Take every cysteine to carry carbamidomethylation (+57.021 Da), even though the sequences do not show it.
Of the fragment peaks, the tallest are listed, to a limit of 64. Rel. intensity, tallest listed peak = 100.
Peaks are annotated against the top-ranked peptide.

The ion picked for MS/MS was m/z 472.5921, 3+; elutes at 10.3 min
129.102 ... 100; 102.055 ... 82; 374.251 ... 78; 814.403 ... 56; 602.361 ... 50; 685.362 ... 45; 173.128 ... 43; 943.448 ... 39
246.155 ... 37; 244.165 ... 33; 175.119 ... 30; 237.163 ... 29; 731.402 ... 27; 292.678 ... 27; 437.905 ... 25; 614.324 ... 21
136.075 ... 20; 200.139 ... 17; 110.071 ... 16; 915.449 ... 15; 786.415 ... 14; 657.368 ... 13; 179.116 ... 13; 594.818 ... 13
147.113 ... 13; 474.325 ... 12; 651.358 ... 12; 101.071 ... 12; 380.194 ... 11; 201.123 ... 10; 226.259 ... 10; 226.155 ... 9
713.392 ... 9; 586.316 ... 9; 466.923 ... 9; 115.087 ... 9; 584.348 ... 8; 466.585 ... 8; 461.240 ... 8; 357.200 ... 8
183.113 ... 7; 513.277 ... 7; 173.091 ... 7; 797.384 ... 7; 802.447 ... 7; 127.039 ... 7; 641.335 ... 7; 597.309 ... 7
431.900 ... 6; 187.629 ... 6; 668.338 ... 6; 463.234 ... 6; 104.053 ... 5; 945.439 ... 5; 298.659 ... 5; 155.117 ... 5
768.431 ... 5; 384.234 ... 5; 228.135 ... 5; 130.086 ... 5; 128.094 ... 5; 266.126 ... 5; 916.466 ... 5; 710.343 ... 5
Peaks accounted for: Imm-E = 102.055, y3 = 374.251, b7 = 814.403, y5 = 602.361, b6 = 685.362, b8 = 943.448, y2 = 246.155, y1 = 175.119, y4 2+ = 237.163, y6 = 731.402, y5-H2O 2+ = 292.678, b5 = 614.324, a2 = 200.139, a8 = 915.449, a6 = 657.368, y3-NH3 2+ = 179.116, y10 2+ = 594.818, y11 2+ = 651.358, y6-H2O = 713.392, precursor-H2O 3+ iso1 = 466.923, y5-H2O = 584.348, precursor-H2O 3+ = 466.585, y6-H2O 2+ = 357.200, b4 = 513.277, internal-TA = 173.091, b7-NH3 = 797.384, y7 = 802.447, y3 2+ = 187.629, b6-NH3 = 668.338, b5-H2O 2+ = 298.659, b3 = 384.234, b2 = 228.135
Suggested sequence: NLRETAEEVKAR (confidence 0.99)
PTMs: none
Backbone bonds with an ion: 11 of 11
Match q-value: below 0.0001
Residues whose order the peaks leave open: none

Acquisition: Proteins were cut into peptides with trypsin. MS instrument: Orbitrap Exploris 480.